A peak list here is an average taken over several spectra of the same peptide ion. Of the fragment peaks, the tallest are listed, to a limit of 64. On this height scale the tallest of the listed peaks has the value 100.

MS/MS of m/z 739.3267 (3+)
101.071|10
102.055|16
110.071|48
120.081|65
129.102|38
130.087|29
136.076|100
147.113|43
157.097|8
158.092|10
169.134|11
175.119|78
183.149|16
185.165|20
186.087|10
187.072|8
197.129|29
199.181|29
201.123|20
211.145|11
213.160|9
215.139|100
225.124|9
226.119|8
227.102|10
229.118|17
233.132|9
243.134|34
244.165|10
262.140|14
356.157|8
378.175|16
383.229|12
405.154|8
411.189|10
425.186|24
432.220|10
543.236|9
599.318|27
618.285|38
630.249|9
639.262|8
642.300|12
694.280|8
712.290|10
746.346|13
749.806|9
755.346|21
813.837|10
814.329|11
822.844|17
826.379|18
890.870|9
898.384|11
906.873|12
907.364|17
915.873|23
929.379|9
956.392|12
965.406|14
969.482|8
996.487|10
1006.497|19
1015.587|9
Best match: ELVGEENFYTGIAHGEQER plus a potassium ion in place of a proton (+37.956 Da), site not determined
Confidence: very likely, 90%
Also possible: none close
Taxon: Escherichia coli
Ions assigned: 101.071 is imm(Q), 102.055 is a1, 110.071 is imm(H), 120.081 is imm(F), 129.102 is internal VG-CO, 136.076 is imm(Y), 157.097 is internal VG, 158.092 is y1-NH3, 175.119 is y1, 185.165 is internal LV-CO, 187.072 is internal GE, 213.160 is internal LV, 215.139 is a2, 225.124 is b2-H2O, 243.134 is b2, 378.175 is y6 2+, 425.186 is internal NFY, 432.220 is y3, 618.285 is y5, 755.346 is y6, 826.379 is y7, 929.379 is y16-NH3 2+, 996.487 is y9

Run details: Sample species: Escherichia coli. Fragmentation | HCD.